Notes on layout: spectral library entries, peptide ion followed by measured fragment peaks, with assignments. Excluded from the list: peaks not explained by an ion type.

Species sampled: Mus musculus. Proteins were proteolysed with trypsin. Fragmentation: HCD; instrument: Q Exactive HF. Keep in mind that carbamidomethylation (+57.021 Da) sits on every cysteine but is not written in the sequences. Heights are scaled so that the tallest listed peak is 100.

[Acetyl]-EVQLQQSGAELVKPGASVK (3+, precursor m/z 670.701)
144.066	25	a1
147.113	31	y1
155.081	31	int. PG
159.113	55	int. SV-CO
187.108	19	int. SV
242.148	32	int. QL
243.133	95	a2
246.180	28	y2
253.118	45	b2-H2O
271.128	27	b2
381.175	45	b3-H2O
399.185	34	b3
558.325	100	y6
621.853	50	y13++
676.877	20	y14-H2O++
677.374	30	y14-NH3++
685.885	39	y14++
686.414	57	y7
740.903	33	y15-H2O++
741.410	60	y15-NH3++
749.910	23	y15++
785.488	21	y8
806.451	35	y16++
861.972	50	y17-NH3++
870.478	33	y17++
1155.662	23	y12
1242.681	36	y13
Certainty: 99%

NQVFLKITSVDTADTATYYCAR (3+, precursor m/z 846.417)
175.121	15	y1
189.088	10	int. TS
217.083	19	int. DT
226.083	24	b2-NH3
243.109	76	b2
270.110	10	int. DTA-H2O
288.121	8	int. DTA
342.179	38	b3
389.163	7	y3-NH3
406.187	18	y3
489.244	10	b4
552.229	9	y4-NH3
569.253	40	y4
602.324	14	b5
664.865	10	b12-H2O++
732.316	43	y5
833.363	100	y6
843.497	12	b7
904.387	64	y7
944.559	10	b8
1005.448	38	y8
1102.465	14	y9-H2O
1120.474	71	y9
1173.505	9	y10-H2O
1191.516	21	y10
1245.671	10	b11
1390.567	9	y12-NH3
1407.573	19	y12
Certainty: 99%

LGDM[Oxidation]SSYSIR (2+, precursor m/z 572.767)
86.097	100	L/I immonium
136.076	57	Y immonium
143.118	16	a2
171.113	21	b2
175.119	15	y1
286.140	17	b3
375.234	11	y3
415.162	11	b4-H2O
433.172	15	b4
538.299	22	y4
625.330	42	y5
712.362	62	y6
Certainty: 99%